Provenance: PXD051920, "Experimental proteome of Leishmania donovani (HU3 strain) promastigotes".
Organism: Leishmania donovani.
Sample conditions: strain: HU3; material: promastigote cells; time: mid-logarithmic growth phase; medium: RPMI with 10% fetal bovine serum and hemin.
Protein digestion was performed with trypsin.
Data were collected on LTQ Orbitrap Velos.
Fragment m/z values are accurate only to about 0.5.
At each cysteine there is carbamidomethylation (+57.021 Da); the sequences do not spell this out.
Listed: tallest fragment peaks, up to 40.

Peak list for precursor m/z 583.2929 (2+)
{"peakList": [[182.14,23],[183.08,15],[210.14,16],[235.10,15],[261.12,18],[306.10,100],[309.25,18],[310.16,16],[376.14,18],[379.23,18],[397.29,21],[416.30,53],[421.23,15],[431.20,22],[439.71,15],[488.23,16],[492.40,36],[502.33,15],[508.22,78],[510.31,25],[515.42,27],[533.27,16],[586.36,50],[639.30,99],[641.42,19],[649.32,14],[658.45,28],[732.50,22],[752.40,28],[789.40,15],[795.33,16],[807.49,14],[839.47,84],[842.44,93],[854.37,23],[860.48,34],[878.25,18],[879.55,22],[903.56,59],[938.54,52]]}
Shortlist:
#1 QVVSLMSDMR, 99%
PTMs: none
Matched intensity: 55%
Bonds covered: 7 of 9
Order not fixed by the main ion series: Q1-V2, M9-R10
Interpreted peaks: 210.14 is b2-H2O; 306.10 is y2; 309.25 is b3-H2O; 397.29 is b4-NH3; 421.23 is y3; 508.22 is y4; 510.31 is b5-NH3; 639.30 is y5; 641.42 is b6-NH3; 658.45 is b6; 752.40 is y6; 839.47 is y7; 842.44 is b8-H2O; 860.48 is b8; 938.54 is y8